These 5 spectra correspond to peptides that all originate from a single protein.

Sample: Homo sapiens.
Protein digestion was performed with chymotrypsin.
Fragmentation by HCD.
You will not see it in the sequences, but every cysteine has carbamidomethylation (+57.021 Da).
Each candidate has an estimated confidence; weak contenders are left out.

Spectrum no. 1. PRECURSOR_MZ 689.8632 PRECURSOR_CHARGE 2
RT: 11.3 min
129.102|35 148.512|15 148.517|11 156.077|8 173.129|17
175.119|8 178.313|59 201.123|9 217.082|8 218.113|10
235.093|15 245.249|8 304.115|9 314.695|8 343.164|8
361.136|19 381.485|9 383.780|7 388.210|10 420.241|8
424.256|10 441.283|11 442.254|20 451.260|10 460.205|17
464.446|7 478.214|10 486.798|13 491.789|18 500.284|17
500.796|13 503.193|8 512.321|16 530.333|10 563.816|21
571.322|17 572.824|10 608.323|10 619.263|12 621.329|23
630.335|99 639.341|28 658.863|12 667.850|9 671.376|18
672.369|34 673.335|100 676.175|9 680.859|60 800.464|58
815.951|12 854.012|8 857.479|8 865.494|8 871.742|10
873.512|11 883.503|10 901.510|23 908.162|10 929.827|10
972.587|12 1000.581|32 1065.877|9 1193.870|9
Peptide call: RITEATKTVGSDT
Certainty: high, 99%
Explained peaks: 235.093 y2 +DT | 478.214 y5 +VGS | 500.284 b4 | 571.322 b5 +A | 672.369 b6 +T | 800.464 b7 +K | 901.510 b8 +T | 451.260 b8++ | 1000.581 b9 +V | 500.796 b9++ | 572.824 b11++ +GS | 630.335 b12++ +D | 217.082 y2-H2O | 304.115 y3-H2O | 361.136 y4-H2O | 460.205 y5-H2O | 883.503 b8-H2O | 442.254 b8-H2O++ | 491.789 b9-H2O++ | 563.816 b11-H2O++ | 621.329 b12-H2O++ | 873.512 a8 | 972.587 a9 | 680.859 precursor-H2O++ | 173.129 internal TV-CO | 201.123 internal TV

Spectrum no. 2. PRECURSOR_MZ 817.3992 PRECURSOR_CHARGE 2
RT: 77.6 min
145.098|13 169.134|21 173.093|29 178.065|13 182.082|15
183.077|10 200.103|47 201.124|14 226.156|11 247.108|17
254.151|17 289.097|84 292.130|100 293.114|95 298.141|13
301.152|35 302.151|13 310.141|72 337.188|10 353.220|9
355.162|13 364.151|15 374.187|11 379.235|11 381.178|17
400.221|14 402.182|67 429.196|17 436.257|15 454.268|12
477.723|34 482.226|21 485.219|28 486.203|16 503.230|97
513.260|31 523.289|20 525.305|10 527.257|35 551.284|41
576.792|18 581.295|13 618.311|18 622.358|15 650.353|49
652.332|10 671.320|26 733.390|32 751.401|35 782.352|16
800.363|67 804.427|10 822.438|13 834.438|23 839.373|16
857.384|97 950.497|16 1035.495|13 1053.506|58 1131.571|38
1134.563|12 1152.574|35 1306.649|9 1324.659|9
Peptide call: CQITPAEGPVVTAQY
Certainty: high, 99%
Explained peaks: 182.082 y1 +Y | 310.141 y2 +Q | 381.178 y3 +A | 482.226 y4 +T | 581.295 y5 +V | 834.438 y8 +GPV | 1131.571 y11 +PAE | 289.097 b2 +CQ | 402.182 b3 +I | 503.230 b4 +T | 671.320 b6 +PA | 800.363 b7 +E | 857.384 b8 +G | 1053.506 b10 +PV | 1152.574 b11 +V | 1324.659 b13 +TA | 292.130 y2-H2O | 293.114 y2-NH3 | 364.151 y3-NH3 | 485.219 b4-H2O | 486.203 b4-NH3 | 782.352 b7-H2O | 839.373 b8-H2O | 1035.495 b10-H2O | 1134.563 b11-H2O | 1306.649 b13-H2O | 374.187 a3 | 145.098 internal TA-CO | 173.093 internal TA | 200.103 internal AQ | 201.124 internal VT | 254.151 internal GPV | 298.141 internal PAE | 301.152 internal TAQ | 353.220 internal GPVV | 355.162 internal PAEG | 400.221 internal VTAQ | 551.284 internal PAEGPV

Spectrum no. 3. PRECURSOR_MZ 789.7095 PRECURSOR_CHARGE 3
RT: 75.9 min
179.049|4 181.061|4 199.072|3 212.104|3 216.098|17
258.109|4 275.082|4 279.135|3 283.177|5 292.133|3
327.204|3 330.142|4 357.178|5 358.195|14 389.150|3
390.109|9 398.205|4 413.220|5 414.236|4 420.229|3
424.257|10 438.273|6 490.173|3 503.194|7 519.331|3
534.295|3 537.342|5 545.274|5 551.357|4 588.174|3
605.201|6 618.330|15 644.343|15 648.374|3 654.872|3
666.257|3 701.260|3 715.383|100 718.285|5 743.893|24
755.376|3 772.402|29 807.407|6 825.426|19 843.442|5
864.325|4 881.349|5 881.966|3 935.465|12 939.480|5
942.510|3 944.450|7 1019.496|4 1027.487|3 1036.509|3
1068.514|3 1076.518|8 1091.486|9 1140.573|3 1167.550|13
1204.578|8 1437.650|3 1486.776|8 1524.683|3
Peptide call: SQNCDIYPGKDFVQPPTKIC
Certainty: high, 99%
Explained peaks: 179.049 y1 +C | 292.133 y2 +I | 420.229 y3 +K | 618.330 y5 +PT | 715.383 y6 +P | 358.195 y6++ | 843.442 y7 +Q | 942.510 y8 +V | 1486.776 y13 | 743.893 y13++ | 825.426 y14++ +Y | 881.966 y15++ +I | 939.480 y16++ +D | 1019.496 y17++ +C | 1076.518 y18++ +N | 216.098 b2 +SQ | 330.142 b3 +N | 490.173 b4 +C | 605.201 b5 +D | 718.285 b6 +I | 881.349 b7 +Y | 1524.683 b13 | 413.220 y7-H2O++ | 199.072 b2-NH3 | 588.174 b5-NH3 | 701.260 b6-NH3 | 864.325 b7-NH3 | 275.082 internal NC | 283.177 internal PGK | 327.204 internal PTK | 389.150 internal CDI | 390.109 internal NCD | 398.205 internal PGKD | 424.257 internal PPTK | 503.194 internal NCDI | 537.342 internal PPTKI | 545.274 internal PGKDF | 644.343 internal PGKDFV

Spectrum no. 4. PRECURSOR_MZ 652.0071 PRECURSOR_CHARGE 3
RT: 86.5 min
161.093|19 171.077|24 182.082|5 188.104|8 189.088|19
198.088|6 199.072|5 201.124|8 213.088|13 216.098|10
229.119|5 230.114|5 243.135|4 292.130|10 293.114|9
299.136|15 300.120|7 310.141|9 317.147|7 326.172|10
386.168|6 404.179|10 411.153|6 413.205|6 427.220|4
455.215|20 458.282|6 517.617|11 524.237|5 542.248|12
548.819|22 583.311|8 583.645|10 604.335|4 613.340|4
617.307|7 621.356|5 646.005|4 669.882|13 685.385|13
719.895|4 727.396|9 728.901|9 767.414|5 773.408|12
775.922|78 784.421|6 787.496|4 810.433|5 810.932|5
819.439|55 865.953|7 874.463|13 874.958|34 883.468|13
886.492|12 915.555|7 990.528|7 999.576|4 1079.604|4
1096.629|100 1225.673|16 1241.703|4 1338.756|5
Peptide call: STQSPDLEPILRHGIQY
Certainty: high, 99%
Explained peaks: 182.082 y1 +Y | 310.141 y2 +Q | 617.307 y5 +HGI | 773.408 y6 +R | 886.492 y7 +L | 999.576 y8 +I | 1096.629 y9 +P | 548.819 y9++ | 1225.673 y10 +E | 613.340 y10++ | 1338.756 y11 +L | 669.882 y11++ | 727.396 y12++ +D | 775.922 y13++ +P | 819.439 y14++ +S | 883.468 y15++ +Q | 189.088 b2 +ST | 317.147 b3 +Q | 404.179 b4 +S | 292.130 y2-H2O | 293.114 y2-NH3 | 1079.604 y9-NH3 | 604.335 y10-H2O++ | 767.414 y13-NH3++ | 810.433 y14-H2O++ | 810.932 y14-NH3++ | 874.463 y15-H2O++ | 874.958 y15-NH3++ | 171.077 b2-H2O | 299.136 b3-H2O | 300.120 b3-NH3 | 386.168 b4-H2O | 161.093 a2 | 646.005 precursor-H2O+++ | 188.104 internal QS-CO | 198.088 internal QS-H2O | 201.124 internal DL-CO | 213.088 internal PD | 216.098 internal QS | 229.119 internal DL | 230.114 internal TQ | 243.135 internal LE | 326.172 internal PDL | 413.205 internal SPDL | 455.215 internal PDLE

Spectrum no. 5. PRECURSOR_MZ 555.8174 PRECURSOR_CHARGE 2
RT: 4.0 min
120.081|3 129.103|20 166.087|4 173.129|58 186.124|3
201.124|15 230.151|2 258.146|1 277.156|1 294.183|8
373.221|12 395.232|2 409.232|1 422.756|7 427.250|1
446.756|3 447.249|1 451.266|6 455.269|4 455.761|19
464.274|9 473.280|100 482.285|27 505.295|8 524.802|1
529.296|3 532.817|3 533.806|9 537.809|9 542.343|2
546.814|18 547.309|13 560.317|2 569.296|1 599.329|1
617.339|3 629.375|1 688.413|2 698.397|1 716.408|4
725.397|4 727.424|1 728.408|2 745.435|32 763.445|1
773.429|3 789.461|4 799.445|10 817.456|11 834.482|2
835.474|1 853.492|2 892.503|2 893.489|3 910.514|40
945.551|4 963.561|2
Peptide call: TVGKRSSTKF
Certainty: high, 99%
Explained peaks: 166.087 y1 +F | 294.183 y2 +K | 395.232 y3 +T | 569.296 y5 +SS | 725.397 y6 +R | 853.492 y7 +K | 427.250 y7++ | 910.514 y8 +G | 455.761 y8++ | 505.295 y9++ +V | 201.124 b2 +TV | 258.146 b3 +G | 542.343 b5 +KR | 629.375 b6 +S | 716.408 b7 +S | 817.456 b8 +T | 409.232 b8++ | 945.551 b9 +K | 473.280 b9++ | 277.156 y2-NH3 | 835.474 y7-H2O | 892.503 y8-H2O | 893.489 y8-NH3 | 446.756 y8-H2O++ | 447.249 y8-NH3++ | 698.397 b7-H2O | 799.445 b8-H2O | 464.274 b9-H2O++ | 173.129 a2 | 230.151 a3 | 688.413 a7 | 789.461 a8 | 546.814 precursor-H2O++ | 547.309 precursor-NH3++ | 186.124 internal GK | 120.081 Imm-F

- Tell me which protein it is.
  Kininogen-1 (KNG1, P01042).

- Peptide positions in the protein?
  RITEATKTVGSDT (58-70), TVGKRSSTKF (110-119), CQITPAEGPVVTAQY (126-140), STQSPDLEPILRHGIQY (150-166), SQNCDIYPGKDFVQPPTKIC (245-264).

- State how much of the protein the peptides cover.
  75 of 644 residues covered (12%).